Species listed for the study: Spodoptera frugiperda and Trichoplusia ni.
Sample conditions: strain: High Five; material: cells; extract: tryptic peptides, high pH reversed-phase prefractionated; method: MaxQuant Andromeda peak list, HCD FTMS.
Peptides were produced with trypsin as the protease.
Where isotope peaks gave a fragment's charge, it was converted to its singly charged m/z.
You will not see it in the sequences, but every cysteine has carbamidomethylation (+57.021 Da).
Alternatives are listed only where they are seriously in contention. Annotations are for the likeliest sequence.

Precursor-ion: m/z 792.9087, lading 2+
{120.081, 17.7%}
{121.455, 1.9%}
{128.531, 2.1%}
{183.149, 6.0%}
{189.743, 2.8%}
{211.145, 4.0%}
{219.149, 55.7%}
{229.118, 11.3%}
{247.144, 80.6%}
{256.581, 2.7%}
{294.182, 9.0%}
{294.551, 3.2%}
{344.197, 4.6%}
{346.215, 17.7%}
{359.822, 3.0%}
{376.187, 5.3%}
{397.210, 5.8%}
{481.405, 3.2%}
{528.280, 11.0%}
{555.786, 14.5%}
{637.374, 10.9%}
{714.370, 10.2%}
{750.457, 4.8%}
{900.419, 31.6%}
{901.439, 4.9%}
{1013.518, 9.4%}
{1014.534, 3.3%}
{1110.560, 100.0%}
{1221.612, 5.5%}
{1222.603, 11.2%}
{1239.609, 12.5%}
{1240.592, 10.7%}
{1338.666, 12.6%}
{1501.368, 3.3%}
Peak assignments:
- 294.18: y2 +FK
- 528.28: y4 +SF
- 714.37: y5 +W
- 900.42: y7 +GE
- 1013.52: y8 +I
- 1110.56: y9 +P
- 555.79: y9 2+
- 1239.61: y10 +E
- 1338.67: y11 +V
- 247.14: b2 +VF
- 346.22: b3 +V
- 1221.61: y10-H2O
- 219.15: a2
- 183.15: internal-PI-CO
- 211.15: internal-PI
- 229.12: internal-VE
- 376.19: internal-FVE
- 397.21: internal-EPIG
- 120.08: imm(F)
Best candidate: VFVEPIGEWSFFK
Estimated probability: 0.99
PTMs: none; Molecular formula: C80H109N15O19; Precursor mass error: +0.3 ppm; Intensity explained: 85%; Backbone bonds with an ion: 8 of 12; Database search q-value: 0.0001; Protein's organism: Trichoplusia ni; Precursor neutral mass: 1583.803 Da